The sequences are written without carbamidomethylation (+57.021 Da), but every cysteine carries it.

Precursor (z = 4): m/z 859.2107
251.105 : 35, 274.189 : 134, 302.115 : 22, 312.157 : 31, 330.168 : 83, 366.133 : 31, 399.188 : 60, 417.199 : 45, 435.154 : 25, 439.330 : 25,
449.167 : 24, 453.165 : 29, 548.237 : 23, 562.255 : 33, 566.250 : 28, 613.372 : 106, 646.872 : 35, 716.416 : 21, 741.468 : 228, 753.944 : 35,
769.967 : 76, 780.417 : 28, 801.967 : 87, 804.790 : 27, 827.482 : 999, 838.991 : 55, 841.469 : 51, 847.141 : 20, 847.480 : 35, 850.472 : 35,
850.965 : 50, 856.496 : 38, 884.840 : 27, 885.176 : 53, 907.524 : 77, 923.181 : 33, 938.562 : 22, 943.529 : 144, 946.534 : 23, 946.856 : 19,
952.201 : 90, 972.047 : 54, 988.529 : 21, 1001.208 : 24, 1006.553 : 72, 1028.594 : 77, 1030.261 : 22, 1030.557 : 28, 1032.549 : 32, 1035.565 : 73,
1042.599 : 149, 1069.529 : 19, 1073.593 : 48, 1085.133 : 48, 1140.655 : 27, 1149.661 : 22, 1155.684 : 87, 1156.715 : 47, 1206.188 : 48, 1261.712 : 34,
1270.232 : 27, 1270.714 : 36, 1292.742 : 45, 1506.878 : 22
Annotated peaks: internal SY = 251.11; y_2 = 274.19; b_3-H2O = 312.16; b_3 = 330.17; internal YSD = 366.13; b_4-H2O = 399.19; b_4 = 417.20; internal SYSD = 453.17; b_5-H2O = 562.26; y_5 = 613.37; y_11²⁺ = 646.87; y_6 = 741.47; y_13²⁺ = 753.94; y_14-NH3²⁺ = 801.97; y_15²⁺ = 838.99; y_22³⁺ = 847.14; y_22³⁺ M+1 = 847.48; y_7 = 856.50; y_23³⁺ = 884.84; y_23³⁺ M+1 = 885.18; y_16²⁺ = 907.52; y_24³⁺ = 923.18; y_8 = 943.53; y_25³⁺ = 952.20; y_17²⁺ = 972.05; y_26³⁺ = 1006.55; y_18²⁺ = 1028.59; y_27³⁺ = 1035.57; y_9 = 1042.60; y_19²⁺ = 1085.13; y_20-NH3²⁺ = 1140.66; y_10 = 1155.68; y_21²⁺ = 1206.19; y_22-NH3²⁺ = 1261.71; y_11 = 1292.74; y_13 = 1506.88
Proposed sequence: SELSYSDIQNQLLEHGITLHLVSDKPIEVR
Match probability: 0.99
Modifications: none
Chemical formula: C151H245N41O50
Monoisotopic mass: 3432.7889 Da
Bond coverage: 21 of 29

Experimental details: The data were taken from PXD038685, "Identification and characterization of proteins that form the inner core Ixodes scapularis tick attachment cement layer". The study covers Ixodes scapularis and Oryctolagus cuniculus. The study identifies proteins forming the inner core layer of Ixodes scapularis attachment cement, aiming to find targets whose disruption would prevent tick feeding. Cement was isolated by laser-capture microdissection from cryosections of rabbit skin biopsies at sites where adult female ticks had been attached for 6 h or 24 h, and proteins were identified by LC-MS/MS, with unfed tick mouthparts used for comparison. Experimental condition: extract: urea protein extract, trypsin digest. Protease for the digest: trypsin. These spectra were measured on Q Exactive HF.